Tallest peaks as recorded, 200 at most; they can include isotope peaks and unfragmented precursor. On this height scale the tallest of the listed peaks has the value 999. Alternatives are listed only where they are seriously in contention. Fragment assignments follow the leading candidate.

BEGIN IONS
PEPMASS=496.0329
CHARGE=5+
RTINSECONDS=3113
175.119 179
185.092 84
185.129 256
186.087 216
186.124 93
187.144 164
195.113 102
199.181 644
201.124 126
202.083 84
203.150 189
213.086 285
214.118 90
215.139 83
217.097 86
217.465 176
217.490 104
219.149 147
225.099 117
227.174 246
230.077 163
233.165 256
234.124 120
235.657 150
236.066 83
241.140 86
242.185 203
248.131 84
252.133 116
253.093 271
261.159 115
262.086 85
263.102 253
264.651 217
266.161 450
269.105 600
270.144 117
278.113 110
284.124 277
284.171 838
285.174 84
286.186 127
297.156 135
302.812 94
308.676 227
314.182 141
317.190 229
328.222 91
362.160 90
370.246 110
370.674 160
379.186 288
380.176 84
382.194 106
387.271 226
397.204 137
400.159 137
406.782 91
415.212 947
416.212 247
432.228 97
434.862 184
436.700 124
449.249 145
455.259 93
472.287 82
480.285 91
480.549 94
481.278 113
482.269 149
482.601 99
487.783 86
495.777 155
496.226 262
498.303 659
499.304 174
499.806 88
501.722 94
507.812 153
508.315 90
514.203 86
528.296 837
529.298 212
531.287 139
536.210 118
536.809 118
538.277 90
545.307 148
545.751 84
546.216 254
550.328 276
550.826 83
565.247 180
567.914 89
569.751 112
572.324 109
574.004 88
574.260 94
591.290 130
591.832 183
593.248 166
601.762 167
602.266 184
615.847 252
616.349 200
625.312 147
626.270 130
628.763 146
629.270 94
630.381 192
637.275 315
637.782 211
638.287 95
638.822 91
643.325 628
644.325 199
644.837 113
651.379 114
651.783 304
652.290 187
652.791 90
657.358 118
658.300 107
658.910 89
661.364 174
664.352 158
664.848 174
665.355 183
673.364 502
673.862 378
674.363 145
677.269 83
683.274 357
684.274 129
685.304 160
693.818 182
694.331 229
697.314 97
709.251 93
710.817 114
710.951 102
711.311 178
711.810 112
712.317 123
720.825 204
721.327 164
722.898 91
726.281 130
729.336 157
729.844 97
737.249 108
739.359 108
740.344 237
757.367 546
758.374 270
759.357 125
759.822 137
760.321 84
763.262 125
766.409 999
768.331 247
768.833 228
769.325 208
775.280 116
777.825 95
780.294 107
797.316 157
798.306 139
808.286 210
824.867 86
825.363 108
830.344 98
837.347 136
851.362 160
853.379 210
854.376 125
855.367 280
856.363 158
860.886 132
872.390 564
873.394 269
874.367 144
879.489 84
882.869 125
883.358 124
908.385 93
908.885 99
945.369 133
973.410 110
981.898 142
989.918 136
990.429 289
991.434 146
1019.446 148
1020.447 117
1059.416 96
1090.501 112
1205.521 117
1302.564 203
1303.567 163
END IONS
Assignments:
284.171	y2 +HK
415.212	y3 +M
528.296	y4 +L
264.651	y4++
643.325	y5 +D
757.367	y6 +N
379.186	y6++
872.390	y7 +D
436.700	y7++
1019.446	y8 +F
1090.501	y9 +A
545.751	y9++
1205.521	y10 +D
1302.564	y11 +P
651.783	y11++
434.862	y11+++
480.549	y12+++ +H
777.825	y13++ +D
851.362	y14++ +F
567.914	y14+++
908.385	y15++ +N
989.918	y16++ +Y
185.129	b2 +AL
370.246	b4 +KG
498.303	b5 +Q
661.364	b6 +Y
693.818	b12++
729.336	b13++ +A
266.161	y2-H2O
625.312	y5-H2O
739.359	y6-H2O
740.344	y6-NH3
370.674	y6-NH3++
855.367	y7-NH3
501.722	y8-NH3++
711.311	y12-H2O++
769.325	y13-NH3++
480.285	b5-H2O
481.278	b5-NH3
241.140	b5-NH3++
685.304	b12-NH3++
720.825	b13-NH3++
284.124	internal PDA
314.182	internal KGQ
400.159	internal FDH
514.203	internal NFDH
546.216	internal PDAFD
285.174	y2 isotope
416.212	y3 isotope
499.304	b5 isotope
529.298	y4 isotope
644.325	y5 isotope
652.290	y11++ isotope
652.791	y11++ 2nd isotope
711.810	y12-H2O++ isotope
712.317	y12-H2O++ 2nd isotope
721.327	b13-NH3++ isotope
729.844	b13++ isotope
758.374	y6 isotope
856.363	y7-NH3 isotope
873.394	y7 isotope
908.885	y15++ isotope
990.429	y16++ isotope
1020.447	y8 isotope
1303.567	y11 isotope
Interpretation: ALKGQYNFDHPDAFDNDLMHK (confidence 99%)
PTMs: none
Precursor error: +0.2 ppm
Matched intensity: 41%
Cleavages seen: 17 of 20
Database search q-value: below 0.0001
Another precursor seems to contribute: LITSQVFGK (2+, m/z 496.79): b2 227.174, b3 328.222, y6 665.355, y7 766.409, y8 879.489

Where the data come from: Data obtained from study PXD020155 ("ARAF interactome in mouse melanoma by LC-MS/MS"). Origin (species): Mus musculus. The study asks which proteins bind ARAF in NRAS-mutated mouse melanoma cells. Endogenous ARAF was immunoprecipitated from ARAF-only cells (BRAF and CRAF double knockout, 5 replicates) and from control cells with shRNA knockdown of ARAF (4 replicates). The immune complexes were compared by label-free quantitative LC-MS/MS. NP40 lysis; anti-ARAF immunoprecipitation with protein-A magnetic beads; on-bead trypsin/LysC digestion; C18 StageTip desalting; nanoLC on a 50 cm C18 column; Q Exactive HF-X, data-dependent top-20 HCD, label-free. enzyme=trypsin. MS2 spectra: HCD, acquired on Q Exactive HF-X.